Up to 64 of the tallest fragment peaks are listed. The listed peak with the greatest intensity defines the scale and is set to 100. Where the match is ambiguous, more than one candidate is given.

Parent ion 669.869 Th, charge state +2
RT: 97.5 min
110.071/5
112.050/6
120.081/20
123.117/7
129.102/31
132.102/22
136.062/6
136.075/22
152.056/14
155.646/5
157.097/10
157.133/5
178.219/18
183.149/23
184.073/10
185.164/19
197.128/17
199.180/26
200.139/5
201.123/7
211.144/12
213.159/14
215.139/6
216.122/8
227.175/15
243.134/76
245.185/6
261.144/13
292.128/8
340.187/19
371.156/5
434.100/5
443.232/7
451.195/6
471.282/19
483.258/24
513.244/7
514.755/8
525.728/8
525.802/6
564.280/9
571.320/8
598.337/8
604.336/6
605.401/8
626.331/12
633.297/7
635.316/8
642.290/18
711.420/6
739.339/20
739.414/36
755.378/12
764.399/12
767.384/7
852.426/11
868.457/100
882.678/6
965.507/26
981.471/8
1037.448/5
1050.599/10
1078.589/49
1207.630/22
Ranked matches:
- LLFDHLEPIEL (confidence 99%)
Molecular formula: C64H99N13O18
Calculated mass: 1337.7231 Da
Bond coverage: 7 of 10
Protein: Ras guanyl-releasing protein 3 (RASGRP3, Q8IV61)
Species: Homo sapiens
Residues the ladder does not order: F3-H5
Matched peaks: 110.071 imm(H), 120.081 imm(F), 132.102 y1, 183.149 int(PI-28), 199.180 a2, 211.144 int(PI), 227.175 b2, 243.134 y2-18, 261.144 y2, 340.187 int(LEP), 471.282 y4, 483.258 b8^2+, 513.244 int(LFDH), 598.337 a5, 626.331 b5, 711.420 a6, 739.414 b6, 868.457 b7, 965.507 b8, 1050.599 a9, 1078.589 b9, 1207.630 b10

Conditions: The sample material stems from Homo sapiens. Sample conditions: extract: HLA-I bound peptides (immunoprecipitation). Enzyme: none (no digestion step). Run on Orbitrap Fusion Lumos, fragmented with HCD.